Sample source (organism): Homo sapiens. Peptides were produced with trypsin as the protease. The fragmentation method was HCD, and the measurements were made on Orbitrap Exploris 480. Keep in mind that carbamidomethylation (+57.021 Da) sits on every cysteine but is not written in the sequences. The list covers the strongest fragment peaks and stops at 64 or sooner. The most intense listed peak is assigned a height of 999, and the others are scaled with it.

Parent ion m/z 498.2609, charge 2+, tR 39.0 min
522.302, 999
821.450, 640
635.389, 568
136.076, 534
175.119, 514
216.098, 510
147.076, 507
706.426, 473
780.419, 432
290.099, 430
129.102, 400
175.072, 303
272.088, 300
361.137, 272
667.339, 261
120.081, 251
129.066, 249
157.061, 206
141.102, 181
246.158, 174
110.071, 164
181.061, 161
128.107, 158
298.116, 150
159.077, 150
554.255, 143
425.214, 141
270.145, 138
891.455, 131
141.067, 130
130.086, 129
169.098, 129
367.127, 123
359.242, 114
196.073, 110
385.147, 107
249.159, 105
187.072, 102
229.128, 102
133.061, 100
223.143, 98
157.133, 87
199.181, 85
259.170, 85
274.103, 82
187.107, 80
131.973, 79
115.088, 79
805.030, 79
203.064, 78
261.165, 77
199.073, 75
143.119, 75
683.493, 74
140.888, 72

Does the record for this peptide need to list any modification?
None to report.

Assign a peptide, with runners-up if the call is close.
SSDAIYLAR
Confidence: very strong
Close rivals: none

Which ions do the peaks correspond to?
y1+ at 175.119; y2+ at 246.158; y3+ at 359.242; y4+ at 522.302; y5+ at 635.389; y6+ at 706.426; y7+ at 821.450; b2+ at 175.072; b3+ at 290.099; b4+ at 361.137; y2-NH3+ at 229.128; y8-NH3+ at 891.455; b2-H2O+ at 157.061; b3-H2O+ at 272.088; a2+ at 147.076; int DA-CO at 159.077; int DA at 187.072; int SDA at 274.103; immonium Y at 136.076

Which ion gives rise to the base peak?
At m/z 522.302: y4+, corresponding to the last 4 residues (YLAR), charge 1+.

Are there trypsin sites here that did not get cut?
None present.

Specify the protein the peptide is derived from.
3-ketoacyl-CoA thiolase, mitochondrial (ACAA2, P42765), residues 63 to 71.

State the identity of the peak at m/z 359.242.
m/z 359.242 is due to y3+, that is, the last 3 residues (LAR), charge 1+.